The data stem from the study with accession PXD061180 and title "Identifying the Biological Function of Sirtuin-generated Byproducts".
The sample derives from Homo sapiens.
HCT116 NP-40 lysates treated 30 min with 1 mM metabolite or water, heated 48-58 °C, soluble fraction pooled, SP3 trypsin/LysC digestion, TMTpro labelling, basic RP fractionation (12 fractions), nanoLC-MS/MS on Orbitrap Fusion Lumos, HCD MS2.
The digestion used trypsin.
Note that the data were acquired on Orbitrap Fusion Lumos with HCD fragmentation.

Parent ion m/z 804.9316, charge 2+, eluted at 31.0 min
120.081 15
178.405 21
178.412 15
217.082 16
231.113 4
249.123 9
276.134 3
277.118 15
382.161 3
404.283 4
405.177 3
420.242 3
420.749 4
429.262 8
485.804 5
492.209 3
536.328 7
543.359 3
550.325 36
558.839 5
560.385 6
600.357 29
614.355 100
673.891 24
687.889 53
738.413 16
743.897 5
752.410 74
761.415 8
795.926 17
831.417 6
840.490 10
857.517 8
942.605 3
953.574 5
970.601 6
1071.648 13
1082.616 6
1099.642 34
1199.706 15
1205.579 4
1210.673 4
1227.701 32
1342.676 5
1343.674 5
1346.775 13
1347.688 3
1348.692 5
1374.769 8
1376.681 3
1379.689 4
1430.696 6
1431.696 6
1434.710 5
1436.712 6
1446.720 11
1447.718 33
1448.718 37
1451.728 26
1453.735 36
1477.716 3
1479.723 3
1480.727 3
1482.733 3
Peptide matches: {"(tmtpro)-VRPAELEQFES": 0.99}
Modifications: a TMTpro tag on the N-terminus; Matched intensity: 62%; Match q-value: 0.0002; Species: Homo sapiens; Cleavage: one end was not made by the enzyme; Order not shown by the fragments: P3-E5
Annotated peaks:
- b8++, 614.355
- b10++, 752.410
- b9++, 687.889
- b7++, 550.325
- b7+, 1099.642
- b8+, 1227.701
- p-H2O++, 795.926
- y2-H2O+, 217.082
- imm F, 120.081
- a8+, 1199.706
- int(FE), 277.118
- a9+, 1346.775
- a7+, 1071.648
- b5-NH3+, 840.490
- int(FE-CO), 249.123
- b5+, 857.517
- b9+, 1374.769
- b5++, 429.262
- b7-NH3+, 1082.616
- b2+, 560.385
- b6+, 970.601
- b10-NH3++, 743.897
- b6++, 485.804
- b6-NH3+, 953.574
- y10+, 1205.579
- b1+, 404.283
- b8-NH3+, 1210.673
- b5-NH3++, 420.749
- b2-NH3+, 543.359
- y4-H2O+, 492.209
- a6+, 942.605
- int(QF), 276.134
- int(EQF), 405.177
- y3+, 382.161